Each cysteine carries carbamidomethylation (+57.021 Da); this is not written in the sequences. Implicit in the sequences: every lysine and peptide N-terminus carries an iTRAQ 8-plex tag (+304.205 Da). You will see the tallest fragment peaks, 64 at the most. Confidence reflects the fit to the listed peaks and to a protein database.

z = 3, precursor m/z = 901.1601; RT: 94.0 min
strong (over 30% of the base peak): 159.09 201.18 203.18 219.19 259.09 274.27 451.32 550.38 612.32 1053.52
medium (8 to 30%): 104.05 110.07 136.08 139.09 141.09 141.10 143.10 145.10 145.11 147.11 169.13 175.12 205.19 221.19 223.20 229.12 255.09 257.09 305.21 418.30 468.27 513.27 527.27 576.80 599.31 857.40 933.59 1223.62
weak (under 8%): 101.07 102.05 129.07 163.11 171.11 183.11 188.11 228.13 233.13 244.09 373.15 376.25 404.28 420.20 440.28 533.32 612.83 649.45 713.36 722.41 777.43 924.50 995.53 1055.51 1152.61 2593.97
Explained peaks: 451.32 y1; 550.38 y2; 1053.52 b7; 159.09 imm. W; 857.40 b5; 136.08 imm. Y; 104.05 imm. M; 305.21 whole tag; 1223.62 b9; 933.59 y6; 468.27 b1; 599.31 b2; 1152.61 b8; 713.36 b3; 102.05 imm. E; 649.45 y3; 373.15 WEG internal; 440.28 a1
Peptide: YMNSGPVVAMVWEGLNVVK [0.99]
PTMs: only the fixed ones | Formula: C109[13C]14H197N29[15N]2O32S2 | Monoisotopic mass: 2700.4593 Da | Precursor error: -0.3 ppm | Intensity explained: 35% | Bond coverage: 11 of 18 | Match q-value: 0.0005 | Precursor neutral mass: 2700.458 Da | Residues whose order the peaks leave open: S4-G5, P6-V7, M10-E13, G14-N16

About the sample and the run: Sample organism: Homo sapiens. Experimental condition: material: uterosacral ligament connective tissue. Proteins were cut into peptides with trypsin. Analysis was carried out on Q Exactive.